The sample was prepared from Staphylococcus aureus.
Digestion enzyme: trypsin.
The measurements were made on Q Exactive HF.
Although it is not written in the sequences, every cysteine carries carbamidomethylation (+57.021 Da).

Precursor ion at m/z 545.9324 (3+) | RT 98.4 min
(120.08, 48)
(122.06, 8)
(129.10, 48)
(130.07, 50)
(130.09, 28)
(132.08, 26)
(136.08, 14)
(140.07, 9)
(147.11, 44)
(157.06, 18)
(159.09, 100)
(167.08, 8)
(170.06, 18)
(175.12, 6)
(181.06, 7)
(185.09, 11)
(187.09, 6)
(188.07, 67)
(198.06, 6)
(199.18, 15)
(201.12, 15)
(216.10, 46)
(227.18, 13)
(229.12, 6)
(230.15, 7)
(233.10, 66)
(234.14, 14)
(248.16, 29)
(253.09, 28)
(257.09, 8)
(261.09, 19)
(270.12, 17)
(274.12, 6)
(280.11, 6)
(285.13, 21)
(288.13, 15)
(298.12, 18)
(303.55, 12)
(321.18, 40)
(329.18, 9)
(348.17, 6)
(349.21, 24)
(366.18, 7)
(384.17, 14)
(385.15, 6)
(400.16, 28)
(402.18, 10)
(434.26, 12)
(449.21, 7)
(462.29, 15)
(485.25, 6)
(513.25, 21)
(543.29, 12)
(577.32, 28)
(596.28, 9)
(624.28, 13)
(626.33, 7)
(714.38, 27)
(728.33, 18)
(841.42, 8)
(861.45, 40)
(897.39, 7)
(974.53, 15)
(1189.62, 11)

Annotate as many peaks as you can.
147.11  y_1 +K
248.16  y_2 +T
349.21  y_3 +T
462.29  y_4 +I
577.32  y_5 +D
714.38  y_6 +H
861.45  y_7 +F
974.53  y_8 +I
1189.62  y_10 +SQ
261.09  b_2 +ME
129.10  y_1-H2O
130.09  y_1-NH3
230.15  y_2-H2O
543.29  y_9-NH3++
233.10  a_2
329.18  internal-SQI
366.18  internal-HDI
384.17  internal-WSQ-H2O
400.16  internal-FHD
402.18  internal-WSQ
513.25  internal-IFHD
120.08  imm. F
159.09  imm. W

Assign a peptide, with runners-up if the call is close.
MEWSQIFHDITTK, very strong, 99%

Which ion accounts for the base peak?
Peak m/z 159.09 -> imm. W: the immonium ion of tryptophan.